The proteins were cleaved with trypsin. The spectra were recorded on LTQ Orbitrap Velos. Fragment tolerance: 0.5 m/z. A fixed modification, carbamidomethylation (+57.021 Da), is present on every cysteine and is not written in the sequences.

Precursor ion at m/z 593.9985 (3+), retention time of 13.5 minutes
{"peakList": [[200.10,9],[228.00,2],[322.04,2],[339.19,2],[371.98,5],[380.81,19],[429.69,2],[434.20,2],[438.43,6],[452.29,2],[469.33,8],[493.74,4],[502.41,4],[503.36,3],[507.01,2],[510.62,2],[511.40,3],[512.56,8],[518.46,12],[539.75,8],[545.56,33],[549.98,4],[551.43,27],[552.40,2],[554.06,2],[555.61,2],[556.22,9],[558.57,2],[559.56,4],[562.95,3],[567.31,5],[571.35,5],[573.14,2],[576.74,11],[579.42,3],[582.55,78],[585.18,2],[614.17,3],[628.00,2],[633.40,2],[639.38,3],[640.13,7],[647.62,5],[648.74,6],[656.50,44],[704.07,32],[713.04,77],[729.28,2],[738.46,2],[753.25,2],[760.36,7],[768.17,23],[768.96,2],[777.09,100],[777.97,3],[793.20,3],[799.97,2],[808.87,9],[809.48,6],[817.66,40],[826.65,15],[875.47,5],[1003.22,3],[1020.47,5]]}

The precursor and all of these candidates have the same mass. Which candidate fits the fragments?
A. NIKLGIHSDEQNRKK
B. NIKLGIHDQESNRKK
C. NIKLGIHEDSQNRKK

C, that is, NIKLGIHEDSQNRKK. The counts of b and y ions that match are 13 for A, 14 for B and 19 for C.

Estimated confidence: 0.99
Identified fragments:
  777.09 y13++
  713.04 y12++
  656.50 y11++
  817.66 b14++
  704.07 y12-H2O++
  768.17 y13-H2O++
  380.81 y6++
  518.46 y13+++
  556.22 y14+++
  200.10 a2
  808.87 b14-H2O++ or b14-NH3++
  469.33 b4
  760.36 y6
  438.43 y7++
  1020.47 b9
  571.35 y9++
  875.47 y7
  639.38 b6
  228.00 b2
  452.29 b4-NH3
  628.00 y10++
  339.19 b3-NH3